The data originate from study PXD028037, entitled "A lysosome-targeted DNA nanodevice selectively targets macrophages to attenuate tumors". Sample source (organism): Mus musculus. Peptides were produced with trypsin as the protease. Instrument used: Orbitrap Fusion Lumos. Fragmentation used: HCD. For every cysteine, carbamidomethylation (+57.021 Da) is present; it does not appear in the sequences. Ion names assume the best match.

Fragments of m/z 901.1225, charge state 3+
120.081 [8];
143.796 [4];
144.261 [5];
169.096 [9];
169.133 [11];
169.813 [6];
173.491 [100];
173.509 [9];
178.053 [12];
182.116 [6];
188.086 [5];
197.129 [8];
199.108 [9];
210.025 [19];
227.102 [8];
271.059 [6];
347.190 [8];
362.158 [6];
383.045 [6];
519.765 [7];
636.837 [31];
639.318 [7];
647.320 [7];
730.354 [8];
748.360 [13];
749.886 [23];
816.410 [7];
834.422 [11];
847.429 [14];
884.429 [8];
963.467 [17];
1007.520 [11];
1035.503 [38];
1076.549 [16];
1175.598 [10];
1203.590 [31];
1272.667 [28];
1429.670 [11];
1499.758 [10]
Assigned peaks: 347.19 (y3 +EAK); 963.47 (y9); 1076.55 (y10 +I); 1175.60 (y11 +V); 1272.67 (y12 +P); 636.84 (y12^2); 749.89 (y14^2 +PE); 647.32 (b6); 748.36 (b7 +T); 847.43 (b8 +V); 1035.50 (b10 +ST); 1203.59 (b12 +PA); 1429.67 (b14 +PE); 730.35 (b7-18); 169.10 (PA internal); 169.13 (PV-28 internal); 197.13 (PV internal); 199.11 (TP internal); 227.10 (PE internal)
Matches:
1. RSSTSQTVSTPAPEPVIDSTEAIEAK	very likely, 90%
Theoretical neutral mass: 2700.3454 Da | Explained intensity: 54% | Protein: Nucleoprotein TPR (Tpr, F6ZDS4) | Residues: 718-743